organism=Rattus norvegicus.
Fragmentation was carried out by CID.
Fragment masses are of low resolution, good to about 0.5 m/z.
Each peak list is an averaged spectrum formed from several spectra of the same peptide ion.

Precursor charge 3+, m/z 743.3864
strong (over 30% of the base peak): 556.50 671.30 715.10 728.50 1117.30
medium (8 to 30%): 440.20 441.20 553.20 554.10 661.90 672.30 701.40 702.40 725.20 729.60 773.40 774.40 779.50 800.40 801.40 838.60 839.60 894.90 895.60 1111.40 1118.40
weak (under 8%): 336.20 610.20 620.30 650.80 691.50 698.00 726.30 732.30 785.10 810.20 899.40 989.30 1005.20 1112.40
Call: LLAAALGYSEQPDVEPDALQK 90%
Chemical formula: C99H158N24O34
Calculated mass: 2227.1372 Da
Order not fixed by the main ion series: L1-A5, S9-E10, P12-D13, P16-K21
Fragment matches:
336.20: y6++
440.20: b5+
441.20: y4-H2O+
553.20: b6+
554.10: b6+ isotope
556.50: y10++
610.20: b7+
620.30: y11++
671.30: y6+
672.30: y6+ isotope
715.10: b14++
728.50: y13++
773.40: b8+
774.40: b8+ isotope
779.50: b15++
800.40: y7+
801.40: y7+ isotope
810.20: y14++
838.60: y15++
894.90: y16++
899.40: y8+
989.30: b10+
1111.40: y10+
1112.40: y10+ isotope
1117.30: b11+
1118.40: b11+ isotope